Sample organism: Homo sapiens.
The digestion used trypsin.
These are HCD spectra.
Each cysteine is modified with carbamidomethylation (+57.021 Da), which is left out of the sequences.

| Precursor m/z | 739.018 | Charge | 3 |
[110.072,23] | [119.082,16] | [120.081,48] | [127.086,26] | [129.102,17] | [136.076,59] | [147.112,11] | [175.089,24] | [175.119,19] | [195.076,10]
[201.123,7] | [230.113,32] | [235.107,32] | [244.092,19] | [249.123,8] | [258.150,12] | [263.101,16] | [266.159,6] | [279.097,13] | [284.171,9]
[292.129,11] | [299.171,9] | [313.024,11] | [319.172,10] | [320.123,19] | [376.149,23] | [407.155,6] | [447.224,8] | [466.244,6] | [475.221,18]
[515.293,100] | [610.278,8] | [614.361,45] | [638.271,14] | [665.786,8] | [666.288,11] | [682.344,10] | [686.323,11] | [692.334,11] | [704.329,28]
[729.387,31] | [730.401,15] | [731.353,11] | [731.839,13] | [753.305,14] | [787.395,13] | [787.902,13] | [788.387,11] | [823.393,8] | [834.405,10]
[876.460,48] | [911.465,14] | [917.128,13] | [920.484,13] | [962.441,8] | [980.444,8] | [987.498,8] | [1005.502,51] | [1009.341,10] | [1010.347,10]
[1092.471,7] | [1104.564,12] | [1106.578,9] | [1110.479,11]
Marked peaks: 175.119 (y1), 319.172 (y3), 515.293 (y5), 258.150 (y5++), 614.361 (y6), 729.387 (y7), 876.460 (y8), 1005.502 (y9), 1104.564 (y10), 230.113 (b2), 704.329 (b6), 1110.479 (b9), 1092.471 (b9-H2O), 299.171 (a3), 235.107 (int FD-CO), 244.092 (int DQ), 263.101 (int FD), 279.097 (int YD), 376.149 (int PYD), 407.155 (int YDQ), 475.221 (int PYDV), 753.305 (int PYDVYD), 120.081 (F immonium), 136.076 (Y immonium)
Putative peptide: TQPYDVYDQVEFDVPVGSR isolated at M+1 (90%)
Elemental formula: C99H144N24O34; Bonds covered: 10 of 18; From protein: NADH dehydrogenase [ubiquinone] iron-sulfur protein 2, mitochondrial (NDUFS2, O75306); Position in protein: 305-323; Protein's organism: Homo sapiens; Measured neutral mass: 2214.032 Da (M+1 peak); Order not fixed by the main ion series: T1-Q2, P3-V6, Y7-Q9, P15-V16, G17-S18